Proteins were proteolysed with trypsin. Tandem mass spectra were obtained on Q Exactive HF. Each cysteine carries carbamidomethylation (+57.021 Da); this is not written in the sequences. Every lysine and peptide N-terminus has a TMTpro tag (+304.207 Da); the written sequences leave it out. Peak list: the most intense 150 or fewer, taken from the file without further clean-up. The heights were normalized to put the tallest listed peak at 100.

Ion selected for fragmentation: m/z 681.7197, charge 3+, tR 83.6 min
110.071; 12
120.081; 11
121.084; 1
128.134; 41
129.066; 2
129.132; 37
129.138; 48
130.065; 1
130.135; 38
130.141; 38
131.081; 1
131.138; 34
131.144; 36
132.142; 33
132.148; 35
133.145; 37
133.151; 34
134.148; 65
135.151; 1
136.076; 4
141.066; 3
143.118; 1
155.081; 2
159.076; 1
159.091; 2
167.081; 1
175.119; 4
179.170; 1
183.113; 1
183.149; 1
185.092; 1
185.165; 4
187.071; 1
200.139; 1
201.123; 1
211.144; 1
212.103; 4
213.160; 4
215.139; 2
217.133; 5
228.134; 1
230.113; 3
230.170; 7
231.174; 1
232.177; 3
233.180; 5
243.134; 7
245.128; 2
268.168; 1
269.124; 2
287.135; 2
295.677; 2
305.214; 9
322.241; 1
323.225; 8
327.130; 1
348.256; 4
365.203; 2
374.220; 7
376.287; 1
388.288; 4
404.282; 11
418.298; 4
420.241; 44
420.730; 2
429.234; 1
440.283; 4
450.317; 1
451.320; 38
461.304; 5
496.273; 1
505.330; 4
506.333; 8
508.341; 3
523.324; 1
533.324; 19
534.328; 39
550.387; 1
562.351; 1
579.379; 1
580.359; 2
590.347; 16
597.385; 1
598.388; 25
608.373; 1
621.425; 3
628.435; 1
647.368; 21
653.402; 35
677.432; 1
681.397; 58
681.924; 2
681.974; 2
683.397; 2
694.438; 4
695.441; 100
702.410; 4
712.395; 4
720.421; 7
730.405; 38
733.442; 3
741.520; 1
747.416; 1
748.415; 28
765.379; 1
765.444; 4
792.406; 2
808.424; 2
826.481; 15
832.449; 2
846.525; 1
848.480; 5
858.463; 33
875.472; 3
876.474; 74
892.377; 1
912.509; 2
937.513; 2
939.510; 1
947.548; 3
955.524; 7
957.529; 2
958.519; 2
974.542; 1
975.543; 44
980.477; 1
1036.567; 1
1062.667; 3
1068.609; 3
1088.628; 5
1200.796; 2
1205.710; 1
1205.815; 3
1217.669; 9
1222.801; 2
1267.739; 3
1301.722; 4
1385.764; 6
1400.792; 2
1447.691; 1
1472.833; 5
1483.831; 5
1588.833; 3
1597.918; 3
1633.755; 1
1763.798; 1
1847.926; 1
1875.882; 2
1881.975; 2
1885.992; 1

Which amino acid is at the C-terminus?
Residue: lysine (K).

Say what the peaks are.
m/z 451.320: y1
m/z 598.388: y2
m/z 695.441: y3
m/z 826.481: y4
m/z 955.524: y5
m/z 1068.609: y6
m/z 404.282: b1
m/z 461.304: b2
m/z 590.347: b3
m/z 647.368: b4
m/z 748.415: b5
m/z 876.474: b6
m/z 975.543: b7
m/z 1088.628: b8
m/z 1217.669: b9
m/z 677.432: y3-H2O
m/z 937.513: y5-H2O
m/z 730.405: b5-H2O
m/z 858.463: b6-H2O
m/z 957.529: b7-H2O
m/z 958.519: b7-NH3
m/z 376.287: a1
m/z 562.351: a3
m/z 720.421: a5
m/z 848.480: a6
m/z 947.548: a7
m/z 131.081: int. GT-CO
m/z 141.066: int. GT-H2O
m/z 159.076: int. GT
m/z 185.165: int. VL-CO
m/z 187.071: int. GE
m/z 200.139: int. QV-CO
m/z 212.103: int. TQ-H2O
m/z 213.160: int. VL
m/z 215.139: int. LE-CO
m/z 217.133: int. PF-CO
m/z 228.134: int. QV
m/z 230.113: int. TQ
m/z 243.134: int. LE
m/z 245.128: int. PF
m/z 269.124: int. GTQ-H2O
m/z 287.135: int. GTQ
m/z 120.081: imm F
m/z 305.214: tag ion
m/z 128.134: reporter ion
m/z 129.132: reporter ion
m/z 129.138: reporter ion
m/z 130.135: reporter ion
m/z 130.141: reporter ion
m/z 131.138: reporter ion
m/z 131.144: reporter ion
m/z 132.142: reporter ion
m/z 132.148: reporter ion
m/z 133.145: reporter ion
m/z 133.151: reporter ion
m/z 134.148: reporter ion
m/z 135.151: reporter ion
m/z 121.084: imm F iso1

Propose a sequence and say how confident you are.
VGEGTQVLEMPFK
Confidence: confident

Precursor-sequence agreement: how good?
Referenced to the computed m/z of 681.7195, the error is +0.3 ppm.

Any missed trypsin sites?
No.